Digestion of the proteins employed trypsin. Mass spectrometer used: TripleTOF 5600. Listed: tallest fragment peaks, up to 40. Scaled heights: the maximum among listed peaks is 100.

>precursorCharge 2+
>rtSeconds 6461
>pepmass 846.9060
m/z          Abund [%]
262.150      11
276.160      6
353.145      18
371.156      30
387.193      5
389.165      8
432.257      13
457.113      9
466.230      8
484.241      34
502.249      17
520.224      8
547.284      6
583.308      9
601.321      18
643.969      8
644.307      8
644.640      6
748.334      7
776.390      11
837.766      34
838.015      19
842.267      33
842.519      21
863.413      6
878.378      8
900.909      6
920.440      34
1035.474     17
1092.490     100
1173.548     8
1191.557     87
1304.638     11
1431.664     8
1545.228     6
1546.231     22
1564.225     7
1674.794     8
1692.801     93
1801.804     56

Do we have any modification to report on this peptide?
No, none to report.

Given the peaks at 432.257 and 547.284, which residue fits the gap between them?
Gap of 115.027 observed, consistent with residue mass 115.027 for aspartate (D).

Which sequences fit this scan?
DATTIVGDGSTQDAVSR
ID confidence: near certain, 99%

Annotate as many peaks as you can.
- 262.150: y2
- 432.257: y4
- 547.284: y5
- 776.390: y7
- 863.413: y8
- 920.440: y9
- 1035.474: y10
- 1092.490: y11
- 1191.557: y12
- 1304.638: y13
- 389.165: b4
- 502.249: b5
- 601.321: b6
- 1431.664: b15
- 1173.548: y12-H2O
- 644.307: y13-NH3++
- 371.156: b4-H2O
- 484.241: b5-H2O
- 583.308: b6-H2O
- 1692.801: parent

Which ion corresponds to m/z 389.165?
That peak, m/z 389.165, is b4: the first 4 residues (DATT), charge 1+.

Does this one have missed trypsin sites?
Count: 0.

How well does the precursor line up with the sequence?
A theoretical m/z of 846.9054 puts the error at +0.7 ppm.